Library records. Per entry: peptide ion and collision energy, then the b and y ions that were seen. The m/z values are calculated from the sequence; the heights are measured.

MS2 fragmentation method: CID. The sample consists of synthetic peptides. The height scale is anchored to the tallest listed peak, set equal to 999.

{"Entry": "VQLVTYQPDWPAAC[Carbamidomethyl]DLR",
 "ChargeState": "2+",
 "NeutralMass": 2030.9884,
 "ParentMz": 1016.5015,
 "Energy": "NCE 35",
 "peakList": [[288.20,6,"y2"],[341.22,45,"b3"],[403.23,9,"y3"],[440.29,39,"b4"],[541.33,25,"b5"],[552.25,3,"y9^2"],[563.26,41,"y4"],[634.30,30,"y5"],[664.81,5,"y11^2"],[704.40,103,"b6"],[705.33,53,"y6"],[746.34,3,"y12^2"],[802.39,368,"y7"],[832.46,214,"b7"],[846.40,13,"y14^2"],[902.94,57,"y15^2"],[929.51,9,"b8"],[966.97,9,"y16^2"],[988.47,129,"y8"],[1044.54,15,"b9"],[1103.49,30,"y9"],[1200.55,999,"y10"],[1230.62,122,"b10"],[1327.67,5,"b11"],[1328.61,203,"y11"],[1398.71,10,"b12"],[1469.74,24,"b13"],[1491.67,89,"y12"],[1592.72,129,"y13"],[1629.77,8,"b14"],[1691.78,17,"y14"],[1744.80,7,"b15"],[1804.87,5,"y15"],[1857.88,6,"b16"],[1932.93,1,"y16"]]}

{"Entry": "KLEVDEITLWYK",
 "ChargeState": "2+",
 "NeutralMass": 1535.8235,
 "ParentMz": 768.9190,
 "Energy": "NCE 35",
 "peakList": [[242.19,68,"b2"],[310.18,394,"y2"],[371.23,132,"b3"],[412.24,5,"y6^2"],[464.75,5,"b8^2"],[470.30,179,"b4"],[496.26,521,"y3"],[521.29,4,"b9^2"],[534.27,9,"y8^2"],[585.32,470,"b5"],[609.34,206,"y4"],[614.33,54,"b10^2"],[695.87,95,"b11^2"],[704.87,64,"y11^2"],[710.39,524,"y5"],[714.37,149,"b6"],[823.47,317,"y6"],[827.45,347,"b7"],[928.50,190,"b8"],[952.51,793,"y7"],[1041.58,615,"b9"],[1067.54,977,"y8"],[1166.61,717,"y9"],[1227.66,710,"b10"],[1295.65,999,"y10"],[1390.73,285,"b11"],[1408.74,780,"y11"]]}

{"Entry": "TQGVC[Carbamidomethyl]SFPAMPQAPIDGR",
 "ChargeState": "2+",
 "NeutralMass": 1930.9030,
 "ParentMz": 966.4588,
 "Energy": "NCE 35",
 "peakList": [[287.14,5,"b3"],[347.17,7,"y3"],[386.20,19,"b4"],[460.25,5,"y4"],[528.27,14,"y10^2"],[546.23,10,"b5"],[557.30,145,"y5"],[628.34,87,"y6"],[633.27,17,"b6"],[650.33,12,"y12^2"],[693.85,12,"y13^2"],[756.40,17,"y7"],[780.33,93,"b7"],[823.39,21,"y15^2"],[851.91,79,"y16^2"],[853.45,999,"y8"],[877.39,14,"b8"],[915.93,16,"y17^2"],[948.42,250,"b9"],[984.49,104,"y9"],[1055.53,33,"y10"],[1079.46,307,"b10"],[1152.58,705,"y11"],[1176.52,11,"b11"],[1299.65,63,"y12"],[1304.58,57,"b12"],[1375.61,116,"b13"],[1386.68,55,"y13"],[1472.67,3,"b14"],[1546.71,79,"y14"],[1585.75,8,"b15"],[1645.78,1,"y15"],[1700.78,28,"b16"],[1702.80,2,"y16"],[1757.80,8,"b17"]]}

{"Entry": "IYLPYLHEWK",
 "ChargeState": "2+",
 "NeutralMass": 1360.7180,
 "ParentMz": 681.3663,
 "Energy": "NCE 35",
 "peakList": [[277.15,290,"b2"],[333.19,74,"y2"],[356.69,3,"y5^2"],[390.24,85,"b3"],[462.23,23,"y3"],[486.75,154,"y7^2"],[487.29,154,"b4"],[515.27,9,"b8^2"],[543.29,490,"y8^2"],[599.29,66,"y4"],[608.31,8,"b9^2"],[624.82,79,"y9^2"],[650.35,39,"b5"],[712.38,27,"y5"],[763.44,27,"b6"],[875.44,38,"y6"],[900.50,31,"b7"],[972.49,999,"y7"],[1029.54,97,"b8"],[1085.58,186,"y8"],[1215.62,29,"b9"],[1248.64,13,"y9"]]}

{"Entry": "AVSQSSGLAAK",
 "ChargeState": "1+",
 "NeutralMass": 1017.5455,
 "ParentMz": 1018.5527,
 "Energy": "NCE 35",
 "peakList": [[289.19,35,"y3"],[386.20,58,"b4"],[402.27,154,"y4"],[459.29,352,"y5"],[473.24,72,"b5"],[546.32,491,"y6"],[560.27,105,"b6"],[617.29,64,"b7"],[633.36,543,"y7"],[730.37,328,"b8"],[761.42,122,"y8"],[801.41,456,"b9"],[848.45,999,"y9"],[872.45,376,"b10"],[947.52,63,"y10"]]}

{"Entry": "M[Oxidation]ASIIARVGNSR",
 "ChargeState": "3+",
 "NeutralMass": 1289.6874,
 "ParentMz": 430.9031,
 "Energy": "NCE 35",
 "peakList": [[175.12,52,"y1"],[217.11,98,"y4^2"],[219.08,214,"b2"],[262.15,21,"y2"],[266.65,2,"y5^2"],[306.11,47,"b3"],[344.70,74,"y6^2"],[376.19,43,"y3"],[380.21,453,"b7^2"],[380.21,453,"y7^2"],[419.20,192,"b4"],[436.76,191,"y8^2"],[458.26,19,"b9^2"],[493.30,524,"y9^2"],[515.28,27,"b10^2"],[532.28,57,"b5"],[532.28,57,"y5"],[536.81,999,"y10^2"],[572.33,207,"y11^2"],[603.32,11,"b6"],[688.38,13,"y6"],[759.42,2,"b7"],[759.42,2,"y7"],[915.51,1,"b9"]]}

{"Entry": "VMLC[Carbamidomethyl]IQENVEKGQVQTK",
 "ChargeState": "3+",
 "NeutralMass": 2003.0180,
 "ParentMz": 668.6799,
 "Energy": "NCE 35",
 "peakList": [[231.12,56,"b2"],[248.16,3,"y2"],[344.20,29,"b3"],[376.22,2,"y3"],[394.73,16,"y7^2"],[459.26,3,"y8^2"],[475.29,7,"y4"],[504.23,20,"b4"],[508.79,10,"y9^2"],[565.81,17,"y10^2"],[603.35,5,"y5"],[617.31,25,"b5"],[630.33,45,"y11^2"],[660.37,22,"y6"],[694.36,126,"y12^2"],[701.35,1,"b12^2"],[745.37,8,"b6"],[750.90,194,"y13^2"],[765.38,8,"b13^2"],[788.46,4,"y7"],[814.91,5,"b14^2"],[830.92,410,"y14^2"],[874.42,6,"b7"],[878.94,29,"b15^2"],[887.46,999,"y15^2"],[917.51,4,"y8"],[952.98,68,"y16^2"],[988.46,5,"b8"],[1016.57,1,"y9"],[1087.53,3,"b9"],[1130.62,2,"y10"],[1216.57,6,"b10"],[1259.66,1,"y11"],[1401.69,1,"b12"],[1529.75,1,"b13"],[1628.81,1,"b14"]]}

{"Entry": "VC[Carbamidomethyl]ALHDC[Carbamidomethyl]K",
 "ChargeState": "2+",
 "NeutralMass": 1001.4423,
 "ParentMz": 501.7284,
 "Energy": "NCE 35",
 "peakList": [[147.11,59,"y1"],[260.11,215,"b2"],[280.12,8,"y4^2"],[291.15,17,"b5^2"],[307.14,542,"y2"],[331.14,203,"b3"],[348.66,41,"b6^2"],[372.18,999,"y6^2"],[422.17,198,"y3"],[428.68,102,"b7^2"],[444.23,274,"b4"],[452.19,253,"y7^2"],[559.23,250,"y4"],[581.29,165,"b5"],[672.31,171,"y5"],[696.31,722,"b6"],[743.35,578,"y6"],[856.34,172,"b7"],[903.38,63,"y7"]]}

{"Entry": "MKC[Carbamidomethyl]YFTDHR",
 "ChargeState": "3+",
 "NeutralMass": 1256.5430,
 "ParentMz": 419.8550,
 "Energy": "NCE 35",
 "peakList": [[130.57,19,"b2^2"],[156.59,183,"y2^2"],[175.12,138,"y1"],[210.59,2,"b3^2"],[214.11,47,"y3^2"],[260.14,145,"b2"],[264.63,208,"y4^2"],[292.12,18,"b4^2"],[312.18,999,"y2"],[338.16,115,"y5^2"],[365.66,84,"b5^2"],[419.70,1,"y6^2"],[420.17,5,"b3"],[427.20,229,"y3"],[473.69,122,"b7^2"],[499.71,890,"y7^2"],[528.25,763,"y4"],[542.22,76,"b8^2"],[563.76,544,"y8^2"],[583.24,102,"b4"],[675.32,173,"y5"],[730.31,81,"b5"],[831.35,14,"b6"],[838.38,23,"y6"],[946.38,54,"b7"],[998.41,20,"y7"]]}

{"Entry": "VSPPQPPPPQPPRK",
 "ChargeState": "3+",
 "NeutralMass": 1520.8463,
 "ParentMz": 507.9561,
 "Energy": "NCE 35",
 "peakList": [[187.11,62,"b2"],[249.16,17,"y4^2"],[284.16,7,"b3"],[303.21,6,"y2"],[313.19,5,"y5^2"],[361.72,10,"y6^2"],[381.21,17,"b4"],[400.27,6,"y3"],[410.25,89,"y7^2"],[458.77,60,"y8^2"],[497.32,58,"y4"],[507.30,9,"y9^2"],[571.33,10,"y10^2"],[606.32,12,"b6"],[619.85,391,"y11^2"],[625.38,1,"y5"],[668.38,999,"y12^2"],[688.38,13,"b13^2"],[703.38,6,"b7"],[711.90,49,"y13^2"],[722.43,19,"y6"],[800.43,26,"b8"],[819.48,18,"y7"],[916.54,1,"y8"],[1013.59,3,"y9"],[1025.54,1,"b10"]]}